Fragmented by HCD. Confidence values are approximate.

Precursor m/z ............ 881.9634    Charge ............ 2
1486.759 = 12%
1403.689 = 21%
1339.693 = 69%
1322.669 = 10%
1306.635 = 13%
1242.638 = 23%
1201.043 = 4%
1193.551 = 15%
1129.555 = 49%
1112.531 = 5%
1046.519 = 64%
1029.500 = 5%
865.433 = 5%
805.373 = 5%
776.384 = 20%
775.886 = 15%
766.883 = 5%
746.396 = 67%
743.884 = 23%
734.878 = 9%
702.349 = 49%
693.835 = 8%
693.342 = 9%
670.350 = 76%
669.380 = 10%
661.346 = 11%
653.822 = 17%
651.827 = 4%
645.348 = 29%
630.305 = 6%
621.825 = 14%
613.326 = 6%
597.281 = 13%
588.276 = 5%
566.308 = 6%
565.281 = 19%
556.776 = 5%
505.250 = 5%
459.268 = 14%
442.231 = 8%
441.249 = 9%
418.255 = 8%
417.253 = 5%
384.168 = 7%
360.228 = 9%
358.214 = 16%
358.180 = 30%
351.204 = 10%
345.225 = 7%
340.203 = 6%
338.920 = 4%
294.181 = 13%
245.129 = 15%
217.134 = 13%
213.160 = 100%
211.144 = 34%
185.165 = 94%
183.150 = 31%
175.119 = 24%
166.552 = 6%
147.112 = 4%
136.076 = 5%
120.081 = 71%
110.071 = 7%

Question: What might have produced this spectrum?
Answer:
1) LVFPLM[+15.9949]YHTWNGIR (confidence 0.99)

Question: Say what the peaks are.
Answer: 175.12 y1+; 345.23 y3+; 459.27 y4+; 645.35 y5+; 746.40 y6+; 442.23 y7++; 1046.52 y8+; 1193.55 y9+; 597.28 y9++; 1306.64 y10+; 653.82 y10++; 1403.69 y11+; 702.35 y11++; 775.89 y12++; 213.16 b2+; 360.23 b3+; 1029.50 y8-NH3+; 1129.56 y9-CH4SO+; 565.28 y9-CH4SO++; 588.28 y9-H2O++; 1242.64 y10-CH4SO+; 621.83 y10-CH4SO++; 1339.69 y11-CH4SO+; 670.35 y11-CH4SO++; 693.34 y11-H2O++; 693.84 y11-NH3++; 1486.76 y12-CH4SO+; 743.88 y12-CH4SO++; 766.88 y12-H2O++; 185.17 a2+; 183.15 internal PL-CO; 211.14 internal PL; 217.13 internal FP-CO; 245.13 internal FP; 358.18 internal PLM[+15.9949]; 358.21 internal FPL; 505.25 internal FPLM[+15.9949]; 110.07 imm H; 120.08 imm F; 136.08 imm Y; 776.38 y12++ iso1

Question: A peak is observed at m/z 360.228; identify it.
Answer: That's b3+ at m/z 360.228, in other words the first 3 residues (LVF), charge 1+.

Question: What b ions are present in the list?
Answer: b2 and b3.